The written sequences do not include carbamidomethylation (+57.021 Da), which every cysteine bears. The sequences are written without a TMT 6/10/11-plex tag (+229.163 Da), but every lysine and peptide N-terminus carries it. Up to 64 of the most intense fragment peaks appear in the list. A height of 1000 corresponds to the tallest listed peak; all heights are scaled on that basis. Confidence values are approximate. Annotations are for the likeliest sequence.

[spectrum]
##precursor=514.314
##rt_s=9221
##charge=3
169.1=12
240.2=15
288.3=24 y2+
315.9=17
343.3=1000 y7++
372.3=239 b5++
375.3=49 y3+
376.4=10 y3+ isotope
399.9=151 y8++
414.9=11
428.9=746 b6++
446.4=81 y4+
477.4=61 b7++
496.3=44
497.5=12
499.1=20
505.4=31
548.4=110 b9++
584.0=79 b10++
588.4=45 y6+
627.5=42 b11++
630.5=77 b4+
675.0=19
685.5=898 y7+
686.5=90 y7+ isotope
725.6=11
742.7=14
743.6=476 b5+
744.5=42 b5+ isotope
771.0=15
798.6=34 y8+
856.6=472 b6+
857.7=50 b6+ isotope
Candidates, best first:
1. ASELLLPAAASLR (prob. 0.99)
Mods: only the fixed ones
Theoretical neutral mass: 1539.9187 Da
Cleavages seen: 7 of 12
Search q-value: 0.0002
Protein match: HAUS augmin-like complex subunit 5 (HAUS5, O94927)
Location: 507-519
Order not shown by the fragments: A1-L4, L12-R13

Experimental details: The biological material was derived from Homo sapiens. The sample: run type: fraction series; strain: Jurkat; material: cells; health: T-cell acute lymphoblastic leukemia cell line; time: 4 hours; tmt channels: vehicle (DMSO) x3, ALV1 1 µM, ALV2 1 µM; fraction: 18. Digestion was done with trypsin. Fragmentation: CID; instrument: Orbitrap Fusion Lumos. Fragments were measured at unit resolution, so match them within 0.5 m/z.